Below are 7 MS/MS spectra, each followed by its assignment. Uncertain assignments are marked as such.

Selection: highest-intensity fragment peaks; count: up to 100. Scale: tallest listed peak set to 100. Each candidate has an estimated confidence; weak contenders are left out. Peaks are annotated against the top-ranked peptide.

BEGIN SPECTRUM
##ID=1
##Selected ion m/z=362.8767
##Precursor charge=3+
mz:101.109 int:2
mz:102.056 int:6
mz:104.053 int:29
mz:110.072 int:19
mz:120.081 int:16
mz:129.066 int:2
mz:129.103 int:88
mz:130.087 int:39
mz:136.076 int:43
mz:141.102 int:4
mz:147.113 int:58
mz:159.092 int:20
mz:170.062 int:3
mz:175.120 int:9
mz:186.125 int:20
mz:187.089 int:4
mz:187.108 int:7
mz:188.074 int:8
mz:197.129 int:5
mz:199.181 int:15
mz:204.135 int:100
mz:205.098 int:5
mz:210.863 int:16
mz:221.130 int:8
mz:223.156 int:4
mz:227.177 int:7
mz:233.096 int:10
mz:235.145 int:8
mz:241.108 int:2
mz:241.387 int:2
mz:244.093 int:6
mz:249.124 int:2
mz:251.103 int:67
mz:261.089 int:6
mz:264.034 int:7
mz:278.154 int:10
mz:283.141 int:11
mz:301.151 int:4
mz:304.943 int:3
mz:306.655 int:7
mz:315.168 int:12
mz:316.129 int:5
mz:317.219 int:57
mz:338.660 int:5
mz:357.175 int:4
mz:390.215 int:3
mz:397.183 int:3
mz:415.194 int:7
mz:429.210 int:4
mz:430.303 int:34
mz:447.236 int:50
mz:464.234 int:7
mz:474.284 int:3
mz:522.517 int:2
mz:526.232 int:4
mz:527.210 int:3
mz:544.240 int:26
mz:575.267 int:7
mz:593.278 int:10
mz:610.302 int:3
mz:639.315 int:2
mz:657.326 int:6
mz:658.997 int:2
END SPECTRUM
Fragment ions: 101.11 imm. K, 102.06 imm. E, 129.10 y1-18, 130.09 y1-17, 147.11 y1, 186.13 y2-18, 187.11 y2-17, 204.14 y2, 283.14 b3-18, 301.15 b3, 317.22 y3, 357.18 int. NEL, 397.18 b4-18, 415.19 b4, 429.21 int. GKNE, 430.30 y4, 526.23 b5-18, 527.21 b5-17, 544.24 b5, 639.32 b6-18, 657.33 b6
Possible sequences:
  N[+0.9840]GKNELLLGK	0.95
Bond coverage: 7 of 9

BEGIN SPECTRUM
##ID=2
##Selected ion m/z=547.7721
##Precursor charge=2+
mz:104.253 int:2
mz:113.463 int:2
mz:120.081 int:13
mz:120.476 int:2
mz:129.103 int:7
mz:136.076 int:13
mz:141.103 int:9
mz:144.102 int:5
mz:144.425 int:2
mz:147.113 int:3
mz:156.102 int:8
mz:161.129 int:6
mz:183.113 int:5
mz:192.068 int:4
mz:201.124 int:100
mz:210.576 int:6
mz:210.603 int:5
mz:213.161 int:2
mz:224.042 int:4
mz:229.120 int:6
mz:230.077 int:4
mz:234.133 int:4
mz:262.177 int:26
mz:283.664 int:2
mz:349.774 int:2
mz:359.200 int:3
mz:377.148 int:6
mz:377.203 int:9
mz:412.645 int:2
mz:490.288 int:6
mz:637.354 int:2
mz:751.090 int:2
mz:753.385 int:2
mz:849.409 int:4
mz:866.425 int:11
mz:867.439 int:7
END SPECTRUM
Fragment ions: -
Possible sequences: no confident match

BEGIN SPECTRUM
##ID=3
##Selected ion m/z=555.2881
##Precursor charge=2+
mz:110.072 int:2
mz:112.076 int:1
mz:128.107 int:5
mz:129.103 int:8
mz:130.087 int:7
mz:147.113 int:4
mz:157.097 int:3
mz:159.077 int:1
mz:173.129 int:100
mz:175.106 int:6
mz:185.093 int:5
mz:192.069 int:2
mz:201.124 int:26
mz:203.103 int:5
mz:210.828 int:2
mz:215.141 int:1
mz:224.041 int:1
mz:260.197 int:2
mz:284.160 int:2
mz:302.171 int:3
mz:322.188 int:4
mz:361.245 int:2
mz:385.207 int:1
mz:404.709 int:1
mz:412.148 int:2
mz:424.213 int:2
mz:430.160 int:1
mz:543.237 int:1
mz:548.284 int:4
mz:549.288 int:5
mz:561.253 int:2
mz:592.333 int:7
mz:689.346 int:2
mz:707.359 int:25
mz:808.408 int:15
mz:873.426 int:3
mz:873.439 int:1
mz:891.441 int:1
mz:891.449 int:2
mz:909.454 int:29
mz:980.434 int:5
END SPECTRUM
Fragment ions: 129.10 y1-18, 130.09 y1-17, 147.11 y1, 173.13 a2, 185.09 int. TT-18, 201.12 b2, 203.10 int. TT, 215.14 int. IT, 260.20 y2, 284.16 b3-18, 302.17 b3, 361.25 y3, 385.21 b4-18, 404.71 y8^2, 592.33 y6, 689.35 y7-18, 707.36 y7, 808.41 y8, 891.44 y9-18, 909.45 y9
Possible sequences:
  SITTN[+0.9840]GSSTIK	0.99
Bond coverage: 7 of 10

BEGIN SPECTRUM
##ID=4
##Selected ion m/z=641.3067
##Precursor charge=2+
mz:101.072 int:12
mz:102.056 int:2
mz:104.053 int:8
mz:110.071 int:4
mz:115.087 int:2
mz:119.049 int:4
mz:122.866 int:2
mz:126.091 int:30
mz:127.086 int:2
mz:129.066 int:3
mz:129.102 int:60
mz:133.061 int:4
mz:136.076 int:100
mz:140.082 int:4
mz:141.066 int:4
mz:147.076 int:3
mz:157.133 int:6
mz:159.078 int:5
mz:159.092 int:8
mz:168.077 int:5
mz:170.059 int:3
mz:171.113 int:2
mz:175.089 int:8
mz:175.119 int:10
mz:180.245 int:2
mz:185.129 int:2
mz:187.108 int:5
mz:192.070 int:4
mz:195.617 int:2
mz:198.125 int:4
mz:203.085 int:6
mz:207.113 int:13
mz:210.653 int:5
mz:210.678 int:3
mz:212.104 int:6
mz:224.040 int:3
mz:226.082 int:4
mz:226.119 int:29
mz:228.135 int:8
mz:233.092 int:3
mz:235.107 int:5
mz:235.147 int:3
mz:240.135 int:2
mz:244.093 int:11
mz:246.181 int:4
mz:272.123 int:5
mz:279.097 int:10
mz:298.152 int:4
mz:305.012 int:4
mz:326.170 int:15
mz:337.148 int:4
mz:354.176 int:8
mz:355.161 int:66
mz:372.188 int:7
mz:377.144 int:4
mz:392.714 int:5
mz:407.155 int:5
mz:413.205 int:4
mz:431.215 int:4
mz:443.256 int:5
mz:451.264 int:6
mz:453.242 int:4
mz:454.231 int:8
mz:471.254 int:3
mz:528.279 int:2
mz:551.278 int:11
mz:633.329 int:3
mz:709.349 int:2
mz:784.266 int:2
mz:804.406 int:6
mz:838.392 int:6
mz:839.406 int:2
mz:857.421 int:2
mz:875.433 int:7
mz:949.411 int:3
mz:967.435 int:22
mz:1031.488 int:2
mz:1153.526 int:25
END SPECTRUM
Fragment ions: 102.06 imm. E, 136.08 imm. Y, 159.09 imm. W, 175.12 y1, 298.15 b2-17, 451.26 y3, 709.35 y5, 838.39 y6, 967.44 y7
Possible sequences:
  KWEEE[+14.0157]DIYR	0.45
  KWEEED[+14.0157]IYR	0.25
  another sequence or form	0.30
Too few site-determining ions to place the modification firmly.

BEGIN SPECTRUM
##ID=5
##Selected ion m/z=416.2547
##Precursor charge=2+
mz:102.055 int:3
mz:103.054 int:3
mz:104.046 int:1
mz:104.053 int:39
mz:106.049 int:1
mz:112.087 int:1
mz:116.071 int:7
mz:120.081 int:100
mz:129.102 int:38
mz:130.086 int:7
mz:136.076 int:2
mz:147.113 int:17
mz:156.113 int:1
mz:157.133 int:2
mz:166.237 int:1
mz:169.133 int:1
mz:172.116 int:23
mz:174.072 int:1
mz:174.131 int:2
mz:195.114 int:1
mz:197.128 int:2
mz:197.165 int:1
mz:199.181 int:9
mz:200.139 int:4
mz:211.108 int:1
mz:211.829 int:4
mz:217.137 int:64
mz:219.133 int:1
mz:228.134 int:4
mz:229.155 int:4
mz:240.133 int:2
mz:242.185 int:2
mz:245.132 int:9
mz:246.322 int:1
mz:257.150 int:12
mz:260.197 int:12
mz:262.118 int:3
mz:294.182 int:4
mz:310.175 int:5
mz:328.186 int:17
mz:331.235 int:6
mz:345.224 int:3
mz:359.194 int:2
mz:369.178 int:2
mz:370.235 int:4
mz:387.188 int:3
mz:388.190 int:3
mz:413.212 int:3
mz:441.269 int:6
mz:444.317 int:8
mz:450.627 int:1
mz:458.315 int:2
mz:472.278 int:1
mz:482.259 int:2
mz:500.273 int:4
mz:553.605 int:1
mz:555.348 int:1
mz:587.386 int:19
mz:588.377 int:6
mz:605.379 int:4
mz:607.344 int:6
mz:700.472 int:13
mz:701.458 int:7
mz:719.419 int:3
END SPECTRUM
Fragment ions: 104.05 imm. M, 129.10 y1-18, 130.09 y1-17, 147.11 y1, 217.14 a2, 242.19 y2-18, 245.13 b2, 260.20 y2, 310.18 int. E[+14.0157]LA-18, 328.19 int. E[+14.0157]LA, 331.24 y3, 370.24 int. LE[+14.0157]L, 388.19 b3, 441.27 int. LE[+14.0157]LA, 444.32 y4
Possible sequences:
  MLE[+14.0157]LAIK	0.75
  another sequence or form	0.25

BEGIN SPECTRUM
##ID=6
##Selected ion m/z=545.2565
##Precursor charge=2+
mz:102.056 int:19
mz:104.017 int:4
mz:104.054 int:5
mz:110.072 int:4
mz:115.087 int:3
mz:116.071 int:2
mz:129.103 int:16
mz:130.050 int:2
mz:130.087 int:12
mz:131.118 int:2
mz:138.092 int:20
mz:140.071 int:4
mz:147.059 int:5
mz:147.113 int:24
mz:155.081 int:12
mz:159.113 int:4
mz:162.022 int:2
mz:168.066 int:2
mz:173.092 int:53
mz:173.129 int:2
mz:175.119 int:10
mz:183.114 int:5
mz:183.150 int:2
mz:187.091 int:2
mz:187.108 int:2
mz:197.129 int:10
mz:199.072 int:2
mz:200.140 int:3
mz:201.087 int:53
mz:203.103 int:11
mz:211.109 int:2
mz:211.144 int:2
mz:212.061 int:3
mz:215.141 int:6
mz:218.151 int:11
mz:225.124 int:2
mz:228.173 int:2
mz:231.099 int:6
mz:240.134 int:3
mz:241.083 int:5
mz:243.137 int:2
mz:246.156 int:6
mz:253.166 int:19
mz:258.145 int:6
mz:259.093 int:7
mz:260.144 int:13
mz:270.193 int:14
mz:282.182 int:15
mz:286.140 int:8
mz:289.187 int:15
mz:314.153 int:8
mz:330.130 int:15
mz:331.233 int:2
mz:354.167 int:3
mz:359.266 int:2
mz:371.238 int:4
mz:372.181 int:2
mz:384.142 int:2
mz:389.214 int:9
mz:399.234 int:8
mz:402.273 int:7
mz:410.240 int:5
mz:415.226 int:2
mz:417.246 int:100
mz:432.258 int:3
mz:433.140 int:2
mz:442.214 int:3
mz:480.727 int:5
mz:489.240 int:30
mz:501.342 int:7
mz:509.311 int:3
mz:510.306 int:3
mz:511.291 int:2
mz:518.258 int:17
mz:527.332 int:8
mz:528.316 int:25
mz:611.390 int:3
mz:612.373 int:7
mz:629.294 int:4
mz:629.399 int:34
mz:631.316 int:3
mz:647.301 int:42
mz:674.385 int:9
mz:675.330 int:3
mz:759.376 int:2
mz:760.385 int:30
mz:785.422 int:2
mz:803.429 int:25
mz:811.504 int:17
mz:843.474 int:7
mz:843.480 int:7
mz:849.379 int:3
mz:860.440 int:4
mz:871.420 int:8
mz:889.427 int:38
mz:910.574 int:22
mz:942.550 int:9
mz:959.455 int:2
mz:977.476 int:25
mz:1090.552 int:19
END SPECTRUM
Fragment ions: 102.06 imm. E, 173.09 a2, 175.12 y1, 201.09 b2, 246.16 y2, 330.13 b3, 389.21 y3, 518.26 y4, 629.29 y5-18, 647.30 y5, 760.39 y6, 871.42 y7-18, 889.43 y7
Possible sequences:
  AEEIEEE[+14.0157]AR	0.90
Bond coverage: 7 of 8

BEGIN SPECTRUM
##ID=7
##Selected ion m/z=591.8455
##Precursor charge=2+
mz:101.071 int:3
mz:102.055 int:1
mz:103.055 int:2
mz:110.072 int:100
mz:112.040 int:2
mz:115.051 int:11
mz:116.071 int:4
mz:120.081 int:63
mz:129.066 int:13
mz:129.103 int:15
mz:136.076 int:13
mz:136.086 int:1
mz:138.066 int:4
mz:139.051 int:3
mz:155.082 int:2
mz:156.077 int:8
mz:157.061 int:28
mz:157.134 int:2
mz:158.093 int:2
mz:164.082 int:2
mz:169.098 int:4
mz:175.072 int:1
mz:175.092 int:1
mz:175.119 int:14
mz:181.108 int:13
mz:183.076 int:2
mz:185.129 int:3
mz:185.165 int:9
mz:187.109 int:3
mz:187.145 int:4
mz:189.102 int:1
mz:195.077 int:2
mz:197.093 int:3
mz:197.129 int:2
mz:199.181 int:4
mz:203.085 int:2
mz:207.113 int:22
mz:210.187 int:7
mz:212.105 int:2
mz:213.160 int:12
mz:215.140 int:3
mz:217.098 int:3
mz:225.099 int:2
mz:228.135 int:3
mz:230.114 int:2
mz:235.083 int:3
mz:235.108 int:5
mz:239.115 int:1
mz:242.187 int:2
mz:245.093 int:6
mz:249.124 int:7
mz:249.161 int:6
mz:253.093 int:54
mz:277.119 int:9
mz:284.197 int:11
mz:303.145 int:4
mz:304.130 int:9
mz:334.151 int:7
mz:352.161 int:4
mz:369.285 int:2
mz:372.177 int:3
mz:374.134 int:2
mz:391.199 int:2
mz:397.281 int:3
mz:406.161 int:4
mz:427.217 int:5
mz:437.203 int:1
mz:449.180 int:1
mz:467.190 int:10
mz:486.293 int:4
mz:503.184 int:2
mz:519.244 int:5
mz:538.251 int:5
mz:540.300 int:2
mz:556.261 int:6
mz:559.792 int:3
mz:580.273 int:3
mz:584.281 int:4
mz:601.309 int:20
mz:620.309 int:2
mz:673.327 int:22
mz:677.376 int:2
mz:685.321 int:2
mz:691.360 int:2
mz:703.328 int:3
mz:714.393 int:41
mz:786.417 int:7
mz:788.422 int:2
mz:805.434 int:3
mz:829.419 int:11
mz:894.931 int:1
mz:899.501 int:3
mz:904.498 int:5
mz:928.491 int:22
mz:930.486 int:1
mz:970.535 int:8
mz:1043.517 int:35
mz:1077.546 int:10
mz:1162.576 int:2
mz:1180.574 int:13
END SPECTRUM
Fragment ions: 158.09 y1-17, 175.12 y1, 185.17 a2, 213.16 b2, 284.20 b3, 369.29 a4, 397.28 b4, 673.33 y6, 786.42 y7, 899.50 y8, 970.54 y9
Possible sequences:
  VLAIIPSNGE[+14.0157]R	0.35
  another sequence or form	0.65

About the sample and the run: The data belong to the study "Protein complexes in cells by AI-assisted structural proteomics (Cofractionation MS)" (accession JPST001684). In terms of species, the sample is from Bacillus subtilis subsp. subtilis str. 168. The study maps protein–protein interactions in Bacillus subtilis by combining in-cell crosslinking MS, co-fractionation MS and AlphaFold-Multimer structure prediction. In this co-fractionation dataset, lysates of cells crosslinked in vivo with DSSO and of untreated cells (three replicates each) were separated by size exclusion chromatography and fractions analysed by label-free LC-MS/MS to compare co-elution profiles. Enzyme: trypsin. Source instrument: Q Exactive.